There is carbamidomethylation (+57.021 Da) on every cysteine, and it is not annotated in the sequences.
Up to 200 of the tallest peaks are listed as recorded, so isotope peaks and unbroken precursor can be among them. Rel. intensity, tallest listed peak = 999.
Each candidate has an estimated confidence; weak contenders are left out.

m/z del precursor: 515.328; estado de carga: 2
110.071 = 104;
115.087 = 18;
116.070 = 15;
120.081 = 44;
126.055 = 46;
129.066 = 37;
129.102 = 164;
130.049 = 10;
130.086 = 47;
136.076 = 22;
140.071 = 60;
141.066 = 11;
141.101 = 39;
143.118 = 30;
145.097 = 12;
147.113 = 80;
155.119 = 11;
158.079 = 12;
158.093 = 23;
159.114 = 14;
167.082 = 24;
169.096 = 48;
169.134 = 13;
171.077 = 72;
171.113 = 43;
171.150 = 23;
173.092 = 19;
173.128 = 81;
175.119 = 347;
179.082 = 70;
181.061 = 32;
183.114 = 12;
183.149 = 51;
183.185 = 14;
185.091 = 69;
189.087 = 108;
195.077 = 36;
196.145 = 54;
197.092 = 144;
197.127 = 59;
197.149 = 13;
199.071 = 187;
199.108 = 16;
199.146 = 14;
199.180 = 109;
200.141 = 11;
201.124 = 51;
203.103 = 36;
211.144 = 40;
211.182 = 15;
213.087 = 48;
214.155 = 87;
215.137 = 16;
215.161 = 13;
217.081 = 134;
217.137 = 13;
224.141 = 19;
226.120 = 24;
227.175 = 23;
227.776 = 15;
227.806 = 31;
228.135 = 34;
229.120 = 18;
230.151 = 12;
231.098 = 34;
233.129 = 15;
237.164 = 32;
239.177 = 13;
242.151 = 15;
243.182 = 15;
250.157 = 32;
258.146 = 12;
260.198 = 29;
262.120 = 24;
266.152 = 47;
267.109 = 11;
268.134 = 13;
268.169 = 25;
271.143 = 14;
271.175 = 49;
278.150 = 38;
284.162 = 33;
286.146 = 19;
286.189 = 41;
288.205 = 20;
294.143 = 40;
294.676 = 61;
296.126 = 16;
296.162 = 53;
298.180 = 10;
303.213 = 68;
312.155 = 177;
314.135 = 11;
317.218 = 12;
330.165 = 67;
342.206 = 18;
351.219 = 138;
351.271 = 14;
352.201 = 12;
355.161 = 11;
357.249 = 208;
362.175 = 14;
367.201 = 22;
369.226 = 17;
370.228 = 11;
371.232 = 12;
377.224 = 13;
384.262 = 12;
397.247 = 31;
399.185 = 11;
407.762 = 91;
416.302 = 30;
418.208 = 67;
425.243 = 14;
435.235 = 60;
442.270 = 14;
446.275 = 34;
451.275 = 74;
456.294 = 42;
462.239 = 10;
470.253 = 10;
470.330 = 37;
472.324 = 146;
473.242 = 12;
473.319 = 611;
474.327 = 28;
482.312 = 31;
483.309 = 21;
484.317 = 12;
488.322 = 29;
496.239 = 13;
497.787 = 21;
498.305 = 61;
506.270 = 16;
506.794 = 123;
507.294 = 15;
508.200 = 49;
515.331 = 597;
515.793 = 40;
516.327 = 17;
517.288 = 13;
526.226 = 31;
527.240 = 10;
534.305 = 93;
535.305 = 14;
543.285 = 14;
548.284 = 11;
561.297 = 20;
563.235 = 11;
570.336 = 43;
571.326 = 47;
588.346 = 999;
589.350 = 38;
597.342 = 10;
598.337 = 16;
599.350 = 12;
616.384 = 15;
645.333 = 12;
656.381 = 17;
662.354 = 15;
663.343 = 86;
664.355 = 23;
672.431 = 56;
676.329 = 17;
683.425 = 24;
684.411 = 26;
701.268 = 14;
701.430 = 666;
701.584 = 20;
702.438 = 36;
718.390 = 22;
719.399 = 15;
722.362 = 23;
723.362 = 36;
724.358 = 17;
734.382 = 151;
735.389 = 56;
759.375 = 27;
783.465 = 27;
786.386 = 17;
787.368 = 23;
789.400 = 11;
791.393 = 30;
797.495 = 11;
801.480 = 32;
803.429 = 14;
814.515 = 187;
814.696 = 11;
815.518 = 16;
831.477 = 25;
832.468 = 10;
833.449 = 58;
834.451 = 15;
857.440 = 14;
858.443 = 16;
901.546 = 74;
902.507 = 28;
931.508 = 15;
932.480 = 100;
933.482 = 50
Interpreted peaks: y6 701.43, y4 473.32, y7 814.52, internal SLE-H2O 312.16, y1-H2O 129.10, y6++ 351.22, y7++ 407.76, y1 147.11, y8 901.55, y8++ 451.28, y2 303.21, internal SLE 330.17, y1-NH3 130.09, y4-NH3 456.29, y2-NH3 286.19, y6 13C 702.44, y4++ 237.16, y3 416.30, y4 13C 474.33, y6-NH3 684.41, y6-H2O 683.43, y7 13C 815.52, b2-NH3 199.11, b8++ 442.27, y7-NH3 797.50
Candidate: KSLEVGIRK
ID confidence: good
Could also be: -
Modifications: none | Formula: C45H84N14O13 | Monoisotopic mass: 1028.6342 Da | Share of listed intensity explained: 26% | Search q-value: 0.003 | Source protein: Leydig cell tumor 10 kDa protein homolog (D8Ertd738e, Q8R1F0) | Position in protein: 48-56 | Species: Mus musculus | Neutral mass: 1028.641 Da | Order not shown by the fragments: E4-V5

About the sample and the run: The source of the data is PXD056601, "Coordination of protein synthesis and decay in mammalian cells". Species sampled: Mus musculus. The peptides come from proteins digested with trypsin. Spectra from Orbitrap Exploris 480, fragmentation method HCD.